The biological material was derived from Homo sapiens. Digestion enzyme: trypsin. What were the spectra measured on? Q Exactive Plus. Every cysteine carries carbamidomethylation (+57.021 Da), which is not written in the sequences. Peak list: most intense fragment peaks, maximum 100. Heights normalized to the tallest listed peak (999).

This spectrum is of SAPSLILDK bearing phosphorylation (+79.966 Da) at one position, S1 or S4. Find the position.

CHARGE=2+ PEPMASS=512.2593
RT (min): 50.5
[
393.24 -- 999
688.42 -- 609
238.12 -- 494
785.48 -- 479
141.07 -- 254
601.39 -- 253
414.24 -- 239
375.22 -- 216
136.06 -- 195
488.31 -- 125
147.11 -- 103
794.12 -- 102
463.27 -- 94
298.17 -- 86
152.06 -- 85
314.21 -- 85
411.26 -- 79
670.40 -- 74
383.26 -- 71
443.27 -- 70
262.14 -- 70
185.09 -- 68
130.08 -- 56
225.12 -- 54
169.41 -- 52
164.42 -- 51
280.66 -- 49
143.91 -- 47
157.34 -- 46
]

Site = S1; peptide = S(+79.97)APSLILDK. S1, not S4, is consistent with y7^2 at 393.24, y6 at 688.42 and y7 at 785.48.

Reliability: 99%
Labelled peaks: y1 147.11 | y2 262.14 | y3 375.22 | y4 488.31 | y5 601.39 | y6 688.42 | y7 785.48 | y7^2 393.24 | y1-17 130.08 | y6-18 670.40 | b2-98 141.07 | b3-98 238.12 | precursor-98^2 463.27 | internal PS 185.09 | internal PSL 298.17 | internal SLI 314.21